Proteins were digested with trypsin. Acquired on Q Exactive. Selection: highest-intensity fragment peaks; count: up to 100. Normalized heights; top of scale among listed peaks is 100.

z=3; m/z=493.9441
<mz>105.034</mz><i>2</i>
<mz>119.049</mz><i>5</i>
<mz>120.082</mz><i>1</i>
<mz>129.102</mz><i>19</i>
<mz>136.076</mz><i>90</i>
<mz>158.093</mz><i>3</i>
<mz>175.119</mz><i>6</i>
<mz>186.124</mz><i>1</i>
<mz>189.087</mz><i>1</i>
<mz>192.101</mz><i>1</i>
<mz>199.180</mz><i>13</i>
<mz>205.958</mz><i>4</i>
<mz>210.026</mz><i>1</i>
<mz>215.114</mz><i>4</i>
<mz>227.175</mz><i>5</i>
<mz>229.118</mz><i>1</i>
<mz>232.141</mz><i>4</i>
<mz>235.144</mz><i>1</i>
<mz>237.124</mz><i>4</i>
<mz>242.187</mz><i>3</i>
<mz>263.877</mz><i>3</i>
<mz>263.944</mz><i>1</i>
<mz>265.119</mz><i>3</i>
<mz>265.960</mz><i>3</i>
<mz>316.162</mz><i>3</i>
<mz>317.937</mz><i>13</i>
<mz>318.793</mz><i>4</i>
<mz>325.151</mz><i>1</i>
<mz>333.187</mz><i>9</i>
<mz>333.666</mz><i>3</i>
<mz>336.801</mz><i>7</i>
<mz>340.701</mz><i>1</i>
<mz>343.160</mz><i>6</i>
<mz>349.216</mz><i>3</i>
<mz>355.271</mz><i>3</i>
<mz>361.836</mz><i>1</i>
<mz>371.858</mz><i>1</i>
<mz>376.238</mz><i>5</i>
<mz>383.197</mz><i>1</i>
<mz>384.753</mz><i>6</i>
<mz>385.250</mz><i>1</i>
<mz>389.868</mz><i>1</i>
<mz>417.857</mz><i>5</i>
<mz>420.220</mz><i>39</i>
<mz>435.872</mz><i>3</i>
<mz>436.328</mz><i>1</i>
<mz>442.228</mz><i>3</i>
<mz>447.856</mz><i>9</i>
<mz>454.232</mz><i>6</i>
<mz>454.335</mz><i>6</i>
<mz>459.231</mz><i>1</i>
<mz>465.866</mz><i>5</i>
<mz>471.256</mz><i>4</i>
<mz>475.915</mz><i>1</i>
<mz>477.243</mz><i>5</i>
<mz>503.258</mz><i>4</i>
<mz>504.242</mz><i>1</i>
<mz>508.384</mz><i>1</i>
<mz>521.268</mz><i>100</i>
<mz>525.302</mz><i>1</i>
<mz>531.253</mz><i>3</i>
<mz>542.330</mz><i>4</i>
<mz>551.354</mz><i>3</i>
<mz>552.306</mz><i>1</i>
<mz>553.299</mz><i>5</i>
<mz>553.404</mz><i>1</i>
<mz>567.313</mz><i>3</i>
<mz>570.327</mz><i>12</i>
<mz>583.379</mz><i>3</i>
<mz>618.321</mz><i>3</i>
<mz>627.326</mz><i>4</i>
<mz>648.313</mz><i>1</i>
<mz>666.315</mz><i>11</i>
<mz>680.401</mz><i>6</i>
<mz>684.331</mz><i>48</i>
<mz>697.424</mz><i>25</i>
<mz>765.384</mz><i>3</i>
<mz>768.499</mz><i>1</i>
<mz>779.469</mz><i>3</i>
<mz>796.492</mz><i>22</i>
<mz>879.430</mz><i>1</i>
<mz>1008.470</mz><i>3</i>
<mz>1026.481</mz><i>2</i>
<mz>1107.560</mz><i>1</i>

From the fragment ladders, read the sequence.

The precursor ion (m/z 493.9441, charge 3+) has a neutral mass of 1478.810 Da.

Reading from the C-terminal end, the y series starts at water plus a proton (19.018):
y1 175.119: +156.101 = R
y2 232.141: +57.022 = G
y3 333.187: +101.046 = T
y4 420.220: +87.033 = S
y5 521.268: +101.048 = T
y6 684.331: +163.063 = Y
y? 1026.481: +342.150 = unidentified residues
Interval from the last y ion to the full peptide (MH+): 453.34 = unidentified residues

b-ion ladder, read starting at the N-terminus, from a single proton (1.007):
b2 227.175: +226.168 = tentatively L/I + L/I
b3 355.271: +128.096 = K
b4 454.335: +99.064 = V
b5 583.379: +129.044 = E
b6 697.424: +114.045 = N
b7 796.492: +99.068 = V

From these steps alone: [226.168 Da]KVENVYTSTGR.

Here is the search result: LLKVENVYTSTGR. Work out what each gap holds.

The gap of 226.168 is LL, calculated 226.168.
Peptide mass: 1478.809 Da (calculated).

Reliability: high, 99%
Fragment ions:
136.076  imm Y
158.093  y1-NH3+
175.119  y1+
189.087  internal TS
199.180  a2+
215.114  y2-NH3+
227.175  b2+
229.118  internal VE
232.141  y2+
237.124  internal YT-CO
242.187  internal LK
265.119  internal YT
316.162  y3-NH3+
325.151  internal VEN-H2O
333.187  y3+
333.666  y6-H2O++
340.701  b6-NH3++
343.160  internal VEN
349.216  b6++
355.271  b3+
383.197  y7-H2O++
420.220  y4+
436.328  b4-H2O+
442.228  internal VENV
454.335  b4+
471.256  internal KVEN
503.258  y5-H2O+
504.242  y5-NH3+
521.268  y5+
583.379  b5+
618.321  y11-H2O++
627.326  y11++
666.315  y6-H2O+
680.401  b6-NH3+
684.331  y6+
697.424  b6+
765.384  y7-H2O+
768.499  a7+
779.469  b7-NH3+
796.492  b7+
879.430  y8-H2O+
1008.470  y9-H2O+
1026.481  y9+